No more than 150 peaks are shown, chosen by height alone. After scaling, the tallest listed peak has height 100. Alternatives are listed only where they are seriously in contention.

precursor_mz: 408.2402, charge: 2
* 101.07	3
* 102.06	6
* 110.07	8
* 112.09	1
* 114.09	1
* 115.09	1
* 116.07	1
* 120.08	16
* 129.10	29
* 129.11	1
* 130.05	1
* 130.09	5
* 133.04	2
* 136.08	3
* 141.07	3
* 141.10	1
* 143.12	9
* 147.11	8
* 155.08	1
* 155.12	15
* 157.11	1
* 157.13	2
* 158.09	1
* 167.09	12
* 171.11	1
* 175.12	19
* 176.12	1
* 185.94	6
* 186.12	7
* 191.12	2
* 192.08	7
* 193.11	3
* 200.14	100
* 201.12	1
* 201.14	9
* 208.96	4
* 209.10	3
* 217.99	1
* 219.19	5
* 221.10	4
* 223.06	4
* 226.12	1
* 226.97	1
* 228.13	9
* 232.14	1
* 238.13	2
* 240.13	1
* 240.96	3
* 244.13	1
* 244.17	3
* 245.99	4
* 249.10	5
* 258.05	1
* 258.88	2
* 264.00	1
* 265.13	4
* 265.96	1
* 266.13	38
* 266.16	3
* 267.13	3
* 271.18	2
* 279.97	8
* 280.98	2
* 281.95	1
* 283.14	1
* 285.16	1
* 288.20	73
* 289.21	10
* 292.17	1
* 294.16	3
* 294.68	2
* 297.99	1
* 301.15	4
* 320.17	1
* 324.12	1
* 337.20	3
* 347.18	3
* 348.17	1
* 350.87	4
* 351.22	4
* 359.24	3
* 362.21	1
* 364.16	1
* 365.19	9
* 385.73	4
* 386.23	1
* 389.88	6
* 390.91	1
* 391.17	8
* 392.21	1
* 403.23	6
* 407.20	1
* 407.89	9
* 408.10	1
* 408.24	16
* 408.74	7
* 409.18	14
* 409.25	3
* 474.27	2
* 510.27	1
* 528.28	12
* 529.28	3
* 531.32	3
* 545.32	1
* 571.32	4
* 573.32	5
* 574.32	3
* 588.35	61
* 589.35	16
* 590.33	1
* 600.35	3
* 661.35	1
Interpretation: [+57.0215]-GIGKDIR, 0.85 or other, 0.15
Mods: carbamidomethylation on the N-terminus
Elemental formula: C34H62N12O11
Calculated mass: 814.4661 Da
Precursor mass error: -0.3 ppm
Backbone bonds with an ion: 6 of 6
Protein: Apolipoprotein L1 (APOL1, O14791)
Protein positions: 278-284
Taxon: Homo sapiens
Neutral mass: 814.466 Da
Fragment annotation:
  112.09 immonium R-NH3
  129.11 immonium R
  143.12 IG-CO internal
  157.11 y1-H2O
  158.09 y1-NH3
  171.11 IG internal
  175.12 y1
  176.12 y1 M+1
  186.12 GK internal
  200.14 a2
  201.14 a2 M+1
  228.13 b2
  244.13 KD internal
  271.18 y2-NH3
  285.16 b3
  288.20 y2
  289.21 y2 M+1
  294.68 y5^2
  301.15 GKD internal
  351.22 y6^2
  403.23 y3
  408.24 p^2
  408.74 p^2 M+1
  409.25 p^2 M+2
  510.27 b5-H2O
  528.28 b5
  529.28 b5 M+1
  531.32 y4
  571.32 y5-NH3
  588.35 y5
  589.35 y5 M+1

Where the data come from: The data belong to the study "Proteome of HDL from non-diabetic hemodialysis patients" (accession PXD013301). In terms of species, the sample is from Homo sapiens. Digest: trypsin. MS instrument: Q Exactive.